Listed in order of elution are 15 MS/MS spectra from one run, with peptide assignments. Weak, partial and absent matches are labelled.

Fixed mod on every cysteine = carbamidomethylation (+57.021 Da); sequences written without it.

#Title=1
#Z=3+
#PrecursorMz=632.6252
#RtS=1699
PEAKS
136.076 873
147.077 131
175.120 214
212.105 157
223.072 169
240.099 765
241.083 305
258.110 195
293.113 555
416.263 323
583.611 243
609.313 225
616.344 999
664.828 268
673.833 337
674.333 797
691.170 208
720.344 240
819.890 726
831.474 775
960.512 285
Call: EQYEEEQESKAELQR
Confidence in the match: near certain, 99%
Matched peaks:
Imm-Y 136.076
y1 175.120
b2-H2O 240.099
b2-NH3 241.083
b2 258.110
internal YE 293.113
y3 416.263
y10^2 609.313
y5 616.344
y11-H2O^2 664.828
y11^2 673.833
y13^2 819.890
y7 831.474
y8 960.512

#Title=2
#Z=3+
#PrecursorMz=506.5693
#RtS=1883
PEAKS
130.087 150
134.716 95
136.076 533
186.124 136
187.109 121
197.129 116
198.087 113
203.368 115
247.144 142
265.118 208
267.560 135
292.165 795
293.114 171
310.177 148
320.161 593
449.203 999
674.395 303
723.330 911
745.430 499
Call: TLGDAYEFTVDMR
Confidence in the match: toss-up, 60%
Alternatives: anything else - toss-up, 40%
Matched peaks:
Imm-Y 136.076
b2-H2O 197.129
y7^2 449.203

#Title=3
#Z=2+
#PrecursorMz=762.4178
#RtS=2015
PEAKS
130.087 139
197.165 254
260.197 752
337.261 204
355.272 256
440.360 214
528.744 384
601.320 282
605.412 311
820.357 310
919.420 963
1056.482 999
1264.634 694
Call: KLIIHGCTPEDIK
Confidence in the match: very likely, 90%
Matched peaks:
y1-NH3 130.087
y2 260.197
b3-H2O 337.261
b3 355.272
y9^2 528.744
y5 601.320
b5 605.412
y8 919.420
y9 1056.482
b11 1264.634

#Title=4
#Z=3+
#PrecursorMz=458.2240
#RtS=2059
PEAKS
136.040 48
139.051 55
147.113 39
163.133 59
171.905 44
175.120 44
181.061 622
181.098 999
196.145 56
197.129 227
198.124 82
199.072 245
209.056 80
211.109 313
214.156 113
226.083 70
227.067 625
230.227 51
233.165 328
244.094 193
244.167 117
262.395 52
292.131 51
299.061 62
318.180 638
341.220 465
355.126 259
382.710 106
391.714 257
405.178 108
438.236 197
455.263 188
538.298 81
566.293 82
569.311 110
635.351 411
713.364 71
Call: unidentified

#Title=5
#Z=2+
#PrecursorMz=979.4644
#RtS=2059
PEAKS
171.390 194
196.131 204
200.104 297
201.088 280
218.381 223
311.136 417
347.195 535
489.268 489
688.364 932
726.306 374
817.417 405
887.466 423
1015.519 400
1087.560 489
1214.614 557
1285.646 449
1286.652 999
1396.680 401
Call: QSAEEQAQAQAQAQAAAEK
Confidence in the match: very likely, 90%
Matched peaks:
internal QA 200.104
internal AE 201.088
y3 347.195
y5 489.268
y7 688.364
b7-H2O 726.306
y9 887.466
y10 1015.519
y12 1214.614
y13 1285.646
y14-NH3 1396.680

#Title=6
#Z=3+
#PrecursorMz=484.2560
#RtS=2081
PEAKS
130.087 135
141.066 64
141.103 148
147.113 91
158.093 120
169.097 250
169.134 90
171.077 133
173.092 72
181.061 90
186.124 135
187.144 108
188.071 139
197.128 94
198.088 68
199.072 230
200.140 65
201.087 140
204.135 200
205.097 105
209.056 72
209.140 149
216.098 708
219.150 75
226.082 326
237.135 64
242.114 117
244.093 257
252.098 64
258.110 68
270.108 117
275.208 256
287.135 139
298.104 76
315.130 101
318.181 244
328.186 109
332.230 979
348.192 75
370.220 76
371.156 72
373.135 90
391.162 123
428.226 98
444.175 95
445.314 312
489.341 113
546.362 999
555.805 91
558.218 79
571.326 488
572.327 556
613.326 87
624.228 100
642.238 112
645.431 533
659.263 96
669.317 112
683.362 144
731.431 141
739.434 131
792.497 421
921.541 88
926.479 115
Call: not identified

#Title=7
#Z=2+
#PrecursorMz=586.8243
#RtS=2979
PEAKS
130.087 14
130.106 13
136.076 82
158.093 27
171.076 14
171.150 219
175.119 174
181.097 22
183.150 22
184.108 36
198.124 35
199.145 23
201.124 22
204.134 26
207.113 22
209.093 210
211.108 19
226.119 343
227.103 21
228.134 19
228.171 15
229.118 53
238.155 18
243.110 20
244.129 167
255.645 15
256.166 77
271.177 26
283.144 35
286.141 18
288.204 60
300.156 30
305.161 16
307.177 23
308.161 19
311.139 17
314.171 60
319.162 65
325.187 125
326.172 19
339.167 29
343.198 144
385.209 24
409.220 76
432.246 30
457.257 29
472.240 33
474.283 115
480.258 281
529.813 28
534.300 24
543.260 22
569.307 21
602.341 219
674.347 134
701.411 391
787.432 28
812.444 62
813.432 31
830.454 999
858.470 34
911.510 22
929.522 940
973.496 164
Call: DKVEVQWLR
Confidence in the match: near certain, 99%
Matched peaks:
y1-NH3 158.093
y1 175.119
internal VE-CO 201.124
internal VE-H2O 211.108
b2-H2O 226.119
b2-NH3 227.103
internal VQ 228.134
internal KV 228.171
internal VE 229.118
b2 244.129
y2-NH3 271.177
y2 288.204
b3-H2O 325.187
b3-NH3 326.172
b3 343.198
y3-NH3 457.257
b4 472.240
y3 474.283
internal EVQW 543.260
y4 602.341
y5 701.411
y6-H2O 812.444
y6-NH3 813.432
y6 830.454
y7-H2O 911.510
y7 929.522

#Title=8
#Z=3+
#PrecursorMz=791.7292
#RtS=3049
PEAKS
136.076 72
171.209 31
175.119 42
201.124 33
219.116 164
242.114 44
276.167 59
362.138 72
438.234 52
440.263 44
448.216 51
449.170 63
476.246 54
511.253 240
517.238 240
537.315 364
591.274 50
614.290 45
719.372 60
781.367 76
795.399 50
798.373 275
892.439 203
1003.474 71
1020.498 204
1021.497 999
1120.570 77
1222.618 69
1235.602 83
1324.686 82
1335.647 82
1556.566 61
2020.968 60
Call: RSDSAPPSPVSATVPEEEPPAPR
Confidence in the match: very likely, 90%
Matched peaks:
y1 175.119
internal TV 201.124
y4 440.263
b9^2 448.216
y9^2 511.253
b5 517.238
y5 537.315
b6 614.290
y7 795.399
b8 798.373
y9 1021.497
y10 1120.570
b13-H2O 1235.602
b14-NH3 1335.647
Probable second peptide in the scan: M(ox)VDSLQTSLDAETR (2+, m/z 791.38): y2 276.167, b3 362.138, b4 449.170, y4 476.246, y5 591.274, y8 892.439, y9 1020.498

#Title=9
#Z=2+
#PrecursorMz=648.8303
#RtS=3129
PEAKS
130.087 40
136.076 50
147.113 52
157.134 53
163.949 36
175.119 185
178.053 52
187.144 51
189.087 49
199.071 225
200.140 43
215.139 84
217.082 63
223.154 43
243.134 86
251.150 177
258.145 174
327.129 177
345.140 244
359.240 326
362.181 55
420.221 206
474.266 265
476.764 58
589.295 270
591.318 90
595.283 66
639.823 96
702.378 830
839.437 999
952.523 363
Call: DTQLHLDDALR
Confidence in the match: near certain, 99%
Matched peaks:
y1 175.119
a2 189.087
b2-H2O 199.071
b2 217.082
internal LH-CO 223.154
internal LH 251.150
b3-H2O 327.129
b3 345.140
y3 359.240
y7^2 420.221
y4 474.266
y8^2 476.764
y5 589.295
y10^2 591.318
b5 595.283
parent-H2O^2 639.823
y6 702.378
y7 839.437
y8 952.523

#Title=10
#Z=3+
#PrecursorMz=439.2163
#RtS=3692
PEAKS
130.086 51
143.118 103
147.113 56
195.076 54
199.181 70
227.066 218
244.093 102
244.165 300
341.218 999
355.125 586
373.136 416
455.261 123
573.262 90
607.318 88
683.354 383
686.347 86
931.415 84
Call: EDQIFPMNPPK
Confidence in the match: near certain, 99%
Matched peaks:
y1-NH3 130.086
y1 147.113
b2-H2O 227.066
internal DQ 244.093
y2 244.165
y3 341.218
b3-H2O 355.125
b3 373.136
y4 455.261
y6 683.354

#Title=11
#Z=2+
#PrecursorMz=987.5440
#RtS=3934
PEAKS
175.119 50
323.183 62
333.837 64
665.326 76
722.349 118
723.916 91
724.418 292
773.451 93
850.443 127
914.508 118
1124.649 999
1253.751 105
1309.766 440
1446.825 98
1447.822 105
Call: LEADVHGKPLPTIEWLR
Confidence in the match: very likely, 90%
Matched peaks:
y1 175.119
internal HGK 323.183
b6 665.326
b7 722.349
y12^2 723.916
y13^2 773.451
b8 850.443
y7 914.508
y9 1124.649
y11 1309.766
y12 1446.825
y12 iso1 1447.822

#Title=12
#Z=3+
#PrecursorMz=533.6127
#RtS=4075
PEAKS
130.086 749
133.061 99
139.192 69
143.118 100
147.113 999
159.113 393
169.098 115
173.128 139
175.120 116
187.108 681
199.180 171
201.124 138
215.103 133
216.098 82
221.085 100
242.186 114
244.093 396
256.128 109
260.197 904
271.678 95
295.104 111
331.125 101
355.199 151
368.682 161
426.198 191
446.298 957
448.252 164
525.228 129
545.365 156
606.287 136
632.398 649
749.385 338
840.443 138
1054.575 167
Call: none found

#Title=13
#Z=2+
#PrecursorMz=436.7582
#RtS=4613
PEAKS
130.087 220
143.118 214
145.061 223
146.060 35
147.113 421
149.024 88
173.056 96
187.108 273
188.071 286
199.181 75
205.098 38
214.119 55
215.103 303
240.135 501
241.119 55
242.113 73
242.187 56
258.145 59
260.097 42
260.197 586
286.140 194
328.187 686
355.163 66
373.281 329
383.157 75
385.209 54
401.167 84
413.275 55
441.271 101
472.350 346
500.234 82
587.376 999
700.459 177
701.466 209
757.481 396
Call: EGVVDILK
Confidence in the match: likely, 80%
Alternatives: anything else - long shot, 20%
Matched peaks:
y1-NH3 130.087
y1 147.113
y2-H2O 242.187
a3 258.145
y2 260.197
b3 286.140
internal VDI 328.187
y3 373.281
b4 385.209
internal VDIL 441.271
b5 500.234
y5 587.376

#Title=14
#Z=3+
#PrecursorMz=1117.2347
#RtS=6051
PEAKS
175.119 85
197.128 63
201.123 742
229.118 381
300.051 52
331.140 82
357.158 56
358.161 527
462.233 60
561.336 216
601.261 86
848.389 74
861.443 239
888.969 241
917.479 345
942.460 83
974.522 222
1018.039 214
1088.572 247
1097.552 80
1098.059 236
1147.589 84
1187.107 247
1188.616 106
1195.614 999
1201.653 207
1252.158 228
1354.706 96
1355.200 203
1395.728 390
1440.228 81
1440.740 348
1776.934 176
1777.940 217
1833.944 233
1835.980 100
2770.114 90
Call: DIEIGDGFLPVCSLGPGQVGHLNLGQDVSSLR
Confidence in the match: very likely, 90%
Matched peaks:
y1 175.119
internal PV 197.128
a2 201.123
b2 229.118
internal PVC 357.158
b3 358.161
y5 561.336
y8 861.443
y17^2 888.969
y18^2 917.479
b9-H2O 942.460
y9 974.522
y10 1088.572
y21^2 1097.552
y23-NH3^2 1187.107
y23^2 1195.614
y11 1201.653
y24^2 1252.158
y13 1395.728
y28^2 1440.228
y17 1776.934
y17 iso1 1777.940
y18 1833.944

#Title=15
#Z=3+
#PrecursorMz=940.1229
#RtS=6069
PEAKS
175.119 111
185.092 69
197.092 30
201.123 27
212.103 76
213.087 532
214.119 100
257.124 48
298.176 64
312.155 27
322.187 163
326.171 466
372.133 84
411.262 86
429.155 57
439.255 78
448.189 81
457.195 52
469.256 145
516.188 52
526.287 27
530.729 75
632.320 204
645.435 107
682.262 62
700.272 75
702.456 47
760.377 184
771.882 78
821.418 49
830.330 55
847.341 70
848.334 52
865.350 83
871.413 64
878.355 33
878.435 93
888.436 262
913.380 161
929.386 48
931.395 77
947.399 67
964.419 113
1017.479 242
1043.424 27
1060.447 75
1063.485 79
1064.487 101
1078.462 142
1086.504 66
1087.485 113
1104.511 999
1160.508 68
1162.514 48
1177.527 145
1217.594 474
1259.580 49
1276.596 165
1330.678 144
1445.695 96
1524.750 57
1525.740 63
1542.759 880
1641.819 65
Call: VNPNCGSTTFVVPDLISEQQYFFR
Confidence in the match: near certain, 99%
Matched peaks:
y1 175.119
internal PD-CO 185.092
b2-NH3 197.092
internal IS 201.123
internal NP 212.103
internal PD 213.087
b2 214.119
internal QQ 257.124
internal VPD 312.155
y2 322.187
internal PDL 326.171
internal PNC 372.133
internal PNCG 429.155
internal PDLI 439.255
y3 469.256
internal PNCGS 516.188
internal PDLIS 526.287
y4 632.320
y5 760.377
y12^2 771.882
y13^2 821.418
y6-NH3 871.413
y6 888.436
b9-H2O 913.380
b9 931.395
y7 1017.479
b10-H2O 1060.447
b10 1078.462
y8-H2O 1086.504
y8-NH3 1087.485
y8 1104.511
b11-NH3 1160.508
b11 1177.527
y9 1217.594
b12-NH3 1259.580
b12 1276.596
y10 1330.678
y11 1445.695
y12-H2O 1524.750
y12-NH3 1525.740
y12 1542.759
y13 1641.819

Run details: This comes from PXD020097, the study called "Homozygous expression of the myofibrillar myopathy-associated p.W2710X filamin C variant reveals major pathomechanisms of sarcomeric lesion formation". Organism(s): Mus musculus. Sample conditions: material: soleus muscle fiber sarcoplasm, laser-microdissected; extract: tryptic digest. The proteins were cleaved with trypsin. The peptides were measured on Q Exactive.